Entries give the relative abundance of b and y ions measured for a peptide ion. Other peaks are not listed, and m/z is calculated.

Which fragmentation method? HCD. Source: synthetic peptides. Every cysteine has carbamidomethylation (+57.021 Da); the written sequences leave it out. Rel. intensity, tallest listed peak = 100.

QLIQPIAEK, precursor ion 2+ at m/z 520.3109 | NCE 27
1. 557.329 / 100 (y5)
2. 798.472 / 35 (y7)
3. 242.150 / 32 (b2)
4. 685.388 / 21 (y6)
5. 347.193 / 17 (y3)
6. 355.234 / 13 (b3)
7. 147.113 / 7 (y1)
8. 276.155 / 5 (y2)
9. 399.740 / 5 (y7^2+)
10. 911.556 / 3 (y8)
11. 460.277 / 2 (y4)
12. 343.198 / 2 (y6^2+)
13. 483.293 / 2 (b4)
14. 893.509 / 1 (b8)
15. 279.168 / 1 (y5^2+)
16. 764.466 / 1 (b7)
17. 456.282 / 1 (y8^2+)
18. 693.429 / 1 (b6)
19. 580.345 / 1 (b5)

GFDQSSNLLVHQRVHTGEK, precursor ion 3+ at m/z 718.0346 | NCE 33
1. 852.961 / 100 (y15^2+)
2. 974.503 / 65 (y17^2+)
3. 809.445 / 55 (y14^2+)
4. 205.097 / 48 (b2)
5. 1091.570 / 40 (y9)
6. 916.990 / 33 (y16^2+)
7. 652.365 / 33 (y11^2+)
8. 434.225 / 29 (y4)
9. 546.289 / 26 (y9^2+)
10. 320.124 / 24 (b3)
11. 595.823 / 23 (y10^2+)
12. 765.929 / 23 (y13^2+)
13. 954.512 / 22 (y8)
14. 1190.639 / 22 (y10)
15. 571.283 / 17 (y5)
16. 826.453 / 16 (y7)
17. 147.113 / 14 (y1)
18. 1303.723 / 11 (y11)
19. 910.464 / 10 (b16^2+)
20. 333.177 / 10 (y3)
21. 670.352 / 10 (y6)
22. 276.155 / 4 (y2)
23. 477.759 / 3 (y8^2+)

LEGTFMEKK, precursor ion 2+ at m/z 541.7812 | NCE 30
1. 840.428 / 100 (y7)
2. 243.134 / 42 (b2)
3. 969.471 / 33 (y8)
4. 275.208 / 19 (y2)
5. 682.359 / 16 (y5)
6. 147.113 / 14 (y1)
7. 485.239 / 14 (y8^2+)
8. 420.718 / 13 (y7^2+)
9. 535.291 / 9 (y4)
10. 300.155 / 6 (b3)
11. 404.250 / 6 (y3)
12. 783.407 / 6 (y6)
13. 401.203 / 2 (b4)

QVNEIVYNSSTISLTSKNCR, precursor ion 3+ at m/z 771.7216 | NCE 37
1. 965.483 / 100 (y8)
2. 765.367 / 58 (y6)
3. 175.119 / 42 (y1)
4. 1078.567 / 38 (y9)
5. 228.134 / 36 (b2)
6. 878.451 / 36 (y7)
7. 664.320 / 31 (y5)
8. 471.220 / 24 (b4)
9. 1266.647 / 23 (y11)
10. 449.193 / 20 (y3)
11. 1179.615 / 16 (y10)
12. 1353.679 / 16 (y12)
13. 1467.722 / 16 (y13)
14. 342.177 / 15 (b3)
15. 483.245 / 15 (y8^2+)
16. 577.287 / 15 (y4)

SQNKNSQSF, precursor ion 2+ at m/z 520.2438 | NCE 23
1. 824.390 / 100 (y7)
2. 253.118 / 97 (y2)
3. 787.369 / 75 (b7)
4. 216.098 / 68 (b2)
5. 437.704 / 41 (b8^2+)
6. 166.086 / 33 (y1)
7. 659.311 / 22 (b6)
8. 458.236 / 16 (b4)
9. 394.188 / 15 (b7^2+)

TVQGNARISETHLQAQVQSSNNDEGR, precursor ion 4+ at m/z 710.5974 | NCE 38
1. 878.360 / 100 (y8)
2. 768.400 / 81 (b14^2+)
3. 361.183 / 70 (y3)
4. 867.948 / 48 (b16^2+)
5. 803.918 / 44 (b15^2+)
6. 704.371 / 44 (b13^2+)
7. 791.328 / 42 (y7)
8. 201.123 / 41 (b2)
9. 232.140 / 39 (y2)
10. 647.829 / 32 (b12^2+)
11. 590.253 / 29 (y5)
12. 1006.418 / 29 (y9)
13. 476.210 / 24 (y4)
14. 704.296 / 20 (y6)
15. 1157.591 / 16 (b11)
16. 175.119 / 14 (y1)
17. 1056.543 / 12 (b10)
18. 1105.487 / 11 (y10)
19. 1304.583 / 9 (y12)
20. 917.482 / 8 (b17^2+)
21. 1294.650 / 8 (b12)
22. 1407.734 / 6 (b13)
23. 329.182 / 6 (b3)
24. 727.385 / 4 (b7)
25. 1233.545 / 4 (y11)
26. 1432.641 / 4 (y13)
27. 913.445 / 4 (y25^3+)
28. 579.299 / 3 (b11^2+)
29. 927.501 / 2 (b9)
30. 469.916 / 2 (b13^3+)
31. 1535.792 / 2 (b14)
32. 352.652 / 1 (y6^2+)
33. 396.168 / 1 (y7^2+)
34. 364.196 / 1 (b7^2+)

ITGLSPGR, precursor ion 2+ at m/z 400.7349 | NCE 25
1. 586.331 / 100 (y6)
2. 687.378 / 53 (y7)
3. 215.139 / 28 (b2)
4. 416.225 / 24 (y4)
5. 329.193 / 14 (y3)
6. 529.309 / 6 (y5)
7. 344.193 / 5 (y7^2+)
8. 272.160 / 5 (b3)
9. 175.119 / 3 (y1)
10. 472.277 / 1 (b5)
11. 385.245 / 1 (b4)
12. 208.616 / 1 (y4^2+)

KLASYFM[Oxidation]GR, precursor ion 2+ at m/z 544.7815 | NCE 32
1. 847.377 / 100 (y7)
2. 960.461 / 45 (y8)
3. 776.340 / 31 (y6)
4. 242.186 / 18 (b2)
5. 689.308 / 13 (y5)
6. 175.119 / 12 (y1)
7. 526.244 / 11 (y4)
8. 313.223 / 9 (b3)
9. 232.140 / 5 (y2)
10. 379.176 / 3 (y3)
11. 400.255 / 2 (b4)
12. 563.319 / 2 (b5)